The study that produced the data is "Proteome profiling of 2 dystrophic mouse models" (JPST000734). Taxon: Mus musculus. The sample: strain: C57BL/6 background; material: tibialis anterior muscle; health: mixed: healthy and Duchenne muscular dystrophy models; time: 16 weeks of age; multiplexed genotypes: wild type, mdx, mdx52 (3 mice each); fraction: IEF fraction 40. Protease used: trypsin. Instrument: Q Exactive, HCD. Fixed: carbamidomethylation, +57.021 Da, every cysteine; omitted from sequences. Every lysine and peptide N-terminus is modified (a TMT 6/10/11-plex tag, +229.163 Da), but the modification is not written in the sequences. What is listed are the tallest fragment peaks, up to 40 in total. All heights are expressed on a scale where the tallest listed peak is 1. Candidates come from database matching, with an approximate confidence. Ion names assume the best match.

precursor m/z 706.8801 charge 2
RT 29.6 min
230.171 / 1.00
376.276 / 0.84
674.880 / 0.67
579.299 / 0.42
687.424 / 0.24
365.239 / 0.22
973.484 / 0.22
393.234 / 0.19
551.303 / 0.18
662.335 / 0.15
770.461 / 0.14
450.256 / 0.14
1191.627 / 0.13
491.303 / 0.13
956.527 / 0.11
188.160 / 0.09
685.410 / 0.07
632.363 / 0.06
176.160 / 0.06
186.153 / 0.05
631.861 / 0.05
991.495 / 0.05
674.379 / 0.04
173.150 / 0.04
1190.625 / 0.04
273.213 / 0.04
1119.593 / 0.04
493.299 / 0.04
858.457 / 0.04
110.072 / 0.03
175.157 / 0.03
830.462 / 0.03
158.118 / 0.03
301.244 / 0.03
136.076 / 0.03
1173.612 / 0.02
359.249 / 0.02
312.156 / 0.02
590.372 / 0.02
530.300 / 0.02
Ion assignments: 376.276 y1+ +K; 491.303 y2+ +D; 590.372 y3+ +V; 687.424 y4+ +P; 393.234 b1+ +Y; 450.256 b2+ +G; 579.299 b3+ +E; 359.249 y1-NH3+; 770.461 y5-CH4SO+; 956.527 y7-CH4SO+; 662.335 b4-CH4SO+; 858.457 b6-CH4SO+; 973.484 b7-CH4SO+; 365.239 a1+; 551.303 a3+; 674.880 precursor-CH4SO++; 312.156 internal PVD; 136.076 imm. Y; 230.171 whole tag
Suggested sequence: YGEM(ox)PVDK
Probability: 0.99
Alternatives: none close
Modified residues: oxidation on M4
Molecular formula: C57[13C]8H103N11[15N]2O19S
Theoretical neutral mass: 1411.7423 Da
Precursor mass error: +2.4 ppm
Matched intensity: 83%
Bonds covered: 7 of 7
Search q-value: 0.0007
From protein: Scaffold protein ILK (Ilk, O55222)
Protein's organism: Mus musculus
Stretches of unproven order: none